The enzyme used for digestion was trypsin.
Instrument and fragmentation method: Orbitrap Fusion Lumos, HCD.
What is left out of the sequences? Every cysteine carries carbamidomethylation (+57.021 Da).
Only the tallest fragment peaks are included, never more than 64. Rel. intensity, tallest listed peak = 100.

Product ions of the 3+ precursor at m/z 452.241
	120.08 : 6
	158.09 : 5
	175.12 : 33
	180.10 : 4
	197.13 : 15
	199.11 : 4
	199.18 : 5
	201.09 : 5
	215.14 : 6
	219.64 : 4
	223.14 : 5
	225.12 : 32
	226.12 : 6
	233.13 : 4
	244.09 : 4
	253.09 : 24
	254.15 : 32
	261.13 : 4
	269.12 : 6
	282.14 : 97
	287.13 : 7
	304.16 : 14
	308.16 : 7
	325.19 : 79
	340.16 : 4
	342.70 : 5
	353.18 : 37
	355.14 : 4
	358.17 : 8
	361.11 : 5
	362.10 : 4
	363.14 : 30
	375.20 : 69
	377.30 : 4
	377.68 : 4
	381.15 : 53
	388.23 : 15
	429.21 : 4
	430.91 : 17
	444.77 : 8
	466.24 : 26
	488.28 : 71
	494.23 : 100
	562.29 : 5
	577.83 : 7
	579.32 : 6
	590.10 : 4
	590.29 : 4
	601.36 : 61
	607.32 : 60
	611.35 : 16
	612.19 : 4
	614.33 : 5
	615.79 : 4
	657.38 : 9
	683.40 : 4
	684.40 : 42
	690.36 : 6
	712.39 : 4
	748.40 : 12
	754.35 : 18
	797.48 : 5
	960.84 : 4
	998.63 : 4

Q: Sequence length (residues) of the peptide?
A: It contains 11 residues.

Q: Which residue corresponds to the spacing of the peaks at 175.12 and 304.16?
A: The residue mass of glutamate (E) is 129.04, which matches the gap of 129.04.

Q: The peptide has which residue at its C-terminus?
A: Arginine, i.e. R.

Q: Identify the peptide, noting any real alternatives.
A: HDQLLM(ox)LIAER
Chance of being right: 0.99
Other candidates: none found

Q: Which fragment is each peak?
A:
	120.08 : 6 [unassigned]
	158.09 : 5 [y1-NH3+]
	175.12 : 33 [y1+]
	180.10 : 4 [unassigned]
	197.13 : 15 [unassigned]
	199.11 : 4 [unassigned]
	199.18 : 5 [unassigned]
	201.09 : 5 [internal-AE]
	215.14 : 6 [unassigned]
	219.64 : 4 [unassigned]
	223.14 : 5 [unassigned]
	225.12 : 32 [unassigned]
	226.12 : 6 [unassigned]
	233.13 : 4 [internal-LM(ox)-CO]
	244.09 : 4 [internal-DQ]
	253.09 : 24 [b2+]
	254.15 : 32 [unassigned]
	261.13 : 4 [internal-LM(ox)]
	269.12 : 6 [unassigned]
	282.14 : 97 [unassigned]
	287.13 : 7 [y2-NH3+]
	304.16 : 14 [y2+]
	308.16 : 7 [unassigned]
	325.19 : 79 [unassigned]
	340.16 : 4 [unassigned]
	342.70 : 5 [unassigned]
	353.18 : 37 [unassigned]
	355.14 : 4 [unassigned]
	358.17 : 8 [y3-NH3+]
	361.11 : 5 [unassigned]
	362.10 : 4 [unassigned]
	363.14 : 30 [b3-H2O+]
	375.20 : 69 [y3+]
	377.30 : 4 [unassigned]
	377.68 : 4 [b6++]
	381.15 : 53 [b3+]
	388.23 : 15 [unassigned]
	429.21 : 4 [unassigned]
	430.91 : 17 [precursor-CH4SO+++]
	444.77 : 8 [unassigned]
	466.24 : 26 [a4+]
	488.28 : 71 [y4+]
	494.23 : 100 [b4+]
	562.29 : 5 [unassigned]
	577.83 : 7 [unassigned]
	579.32 : 6 [a5+]
	590.10 : 4 [unassigned]
	590.29 : 4 [b5-NH3+]
	601.36 : 61 [y5+]
	607.32 : 60 [b5+]
	611.35 : 16 [unassigned]
	612.19 : 4 [unassigned]
	614.33 : 5 [unassigned]
	615.79 : 4 [unassigned]
	657.38 : 9 [unassigned]
	683.40 : 4 [unassigned]
	684.40 : 42 [y6-CH4SO+]
	690.36 : 6 [b6-CH4SO+]
	712.39 : 4 [unassigned]
	748.40 : 12 [y6+]
	754.35 : 18 [b6+]
	797.48 : 5 [y7-CH4SO+]
	960.84 : 4 [unassigned]
	998.63 : 4 [unassigned]